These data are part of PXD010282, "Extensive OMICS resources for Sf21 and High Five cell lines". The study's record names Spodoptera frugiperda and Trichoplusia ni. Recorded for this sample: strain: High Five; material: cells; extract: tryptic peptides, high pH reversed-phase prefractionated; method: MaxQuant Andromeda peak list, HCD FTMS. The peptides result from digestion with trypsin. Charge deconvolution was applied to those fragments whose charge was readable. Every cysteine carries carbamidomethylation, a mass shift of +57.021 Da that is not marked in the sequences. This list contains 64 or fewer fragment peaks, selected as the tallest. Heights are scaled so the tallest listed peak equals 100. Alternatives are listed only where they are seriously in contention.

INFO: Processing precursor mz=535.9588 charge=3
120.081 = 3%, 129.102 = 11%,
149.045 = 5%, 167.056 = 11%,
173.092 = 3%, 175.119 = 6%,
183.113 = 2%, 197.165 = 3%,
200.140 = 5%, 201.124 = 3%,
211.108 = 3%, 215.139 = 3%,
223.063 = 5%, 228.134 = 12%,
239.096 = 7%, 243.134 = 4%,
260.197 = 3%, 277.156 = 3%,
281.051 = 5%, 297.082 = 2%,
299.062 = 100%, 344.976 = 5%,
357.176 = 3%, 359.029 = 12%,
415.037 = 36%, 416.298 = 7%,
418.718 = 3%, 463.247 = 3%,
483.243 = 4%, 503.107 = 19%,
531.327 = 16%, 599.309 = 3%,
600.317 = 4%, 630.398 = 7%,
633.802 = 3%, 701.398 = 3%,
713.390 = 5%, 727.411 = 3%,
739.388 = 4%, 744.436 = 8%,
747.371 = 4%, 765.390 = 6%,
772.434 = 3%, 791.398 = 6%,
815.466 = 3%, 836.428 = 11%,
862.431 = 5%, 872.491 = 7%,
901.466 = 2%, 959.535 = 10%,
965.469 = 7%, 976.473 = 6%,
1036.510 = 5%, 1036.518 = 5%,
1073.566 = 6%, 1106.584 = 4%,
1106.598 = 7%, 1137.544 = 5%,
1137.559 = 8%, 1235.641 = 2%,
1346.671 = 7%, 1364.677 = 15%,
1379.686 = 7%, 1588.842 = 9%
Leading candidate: KIEEFSGANVDKLR
Certainty: secure, 99%
Modified residues: none
Elemental formula: C70H116N20O23
Monoisotopic mass: 1604.8522 Da
Precursor error: +1.5 ppm
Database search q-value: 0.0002
Residues the ladder does not order: K12-L13
Fragment annotation: 175.12: y(1); 416.30: y(3); 531.33: y(4); 630.40: y(5); 744.44: y(6); 815.47: y(7); 872.49: y(8); 959.54: y(9); 1106.60: y(10); 1235.64: y(11); 1364.68: y(12); 739.39: y(13) 2+; 791.40: b(7); 862.43: b(8); 976.47: b(9); 200.14: y(3)-NH3 2+; 727.41: y(6)-NH3; 1346.67: y(12)-H2O; 483.24: b(4)-NH3; 120.08: immonium F